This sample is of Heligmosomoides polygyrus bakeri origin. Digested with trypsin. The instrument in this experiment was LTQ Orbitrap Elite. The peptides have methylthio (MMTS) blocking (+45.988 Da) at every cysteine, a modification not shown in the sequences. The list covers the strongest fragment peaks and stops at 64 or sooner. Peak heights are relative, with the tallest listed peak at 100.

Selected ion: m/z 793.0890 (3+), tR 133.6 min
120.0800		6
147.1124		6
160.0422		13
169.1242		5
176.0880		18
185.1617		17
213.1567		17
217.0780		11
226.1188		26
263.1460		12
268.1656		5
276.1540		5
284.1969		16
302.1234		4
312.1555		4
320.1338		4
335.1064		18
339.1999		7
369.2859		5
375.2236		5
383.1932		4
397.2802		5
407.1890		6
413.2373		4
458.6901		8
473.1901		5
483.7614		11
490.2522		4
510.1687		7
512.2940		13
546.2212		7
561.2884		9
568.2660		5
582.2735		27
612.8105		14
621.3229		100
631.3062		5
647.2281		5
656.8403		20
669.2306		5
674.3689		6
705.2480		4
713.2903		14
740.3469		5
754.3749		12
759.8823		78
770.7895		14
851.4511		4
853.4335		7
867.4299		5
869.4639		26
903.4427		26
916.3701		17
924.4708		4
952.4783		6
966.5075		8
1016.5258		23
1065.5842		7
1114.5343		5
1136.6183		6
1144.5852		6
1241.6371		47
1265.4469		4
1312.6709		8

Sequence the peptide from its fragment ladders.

Given a precursor m/z of 793.0890 and a charge of 3+, the neutral mass equals 2376.245 Da.

y series read C-terminus first; origin at water plus a proton (19.018):
y1 147.1124: +128.0946 = K
y2 276.1540: +129.0416 = E
y3 375.2236: +99.0696 = V
y4 490.2522: +115.0286 = D
y5 561.2884: +71.0362 = A
y6 674.3689: +113.0805 = L/I
y8 903.4427: +229.0738 = a gap that could be D + N
y9 1016.5258: +113.0831 = L/I
y10 1144.5852: +128.0594 = Q
y11 1241.6371: +97.0519 = P
y12 1312.6709: +71.0338 = A
Interval from the last y ion to the full peptide (MH+): 1064.58 = residues not identified by this step

Beginning at a proton (1.007), read the b ions from the N-terminus:
b2 213.1567: +212.1494 = a gap that could be L/I + V
b3 284.1969: +71.0402 = A
b4 397.2802: +113.0833 = L/I
b? 869.4639: +472.1837 = residues not identified by this step
b? 966.5075: +97.0436 = P
b? 1065.5842: +99.0767 = V
b? 1136.6183: +71.0341 = A

Partial sequence: [gap 212.1494]AL[gap 472.1837]PVAPQL[gap 229.0738]LADVEK. Any L could be I.

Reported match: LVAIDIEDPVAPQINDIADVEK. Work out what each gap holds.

212.1494 Da is LV, whose residues add up to 212.152.
472.1837 Da is DIED, whose residues add up to 472.181.
229.0738 Da is ND, whose residues add up to 229.070.
Total: 2376.242 Da calculated, 2376.245 Da from the precursor.

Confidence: 0.99
Fragment ions:
147.1124 y1
276.1540 y2
375.2236 y3
490.2522 y4
561.2884 y5
674.3689 y6
903.4427 y8
1016.5258 y9
1144.5852 y10
1241.6371 y11
621.3229 y11^2
1312.6709 y12
656.8403 y12^2
213.1567 b2
284.1969 b3
397.2802 b4
869.4639 b8
966.5075 b9
1065.5842 b10
1136.6183 b11
612.8105 y11-NH3^2
924.4708 y17-H2O^2
851.4511 b8-H2O
369.2859 a4
226.1188 internal PQ
268.1656 internal PVA
312.1555 internal DPV
339.1999 internal PQI
383.1932 internal DPVA
413.2373 internal AIDI
473.1901 internal DIED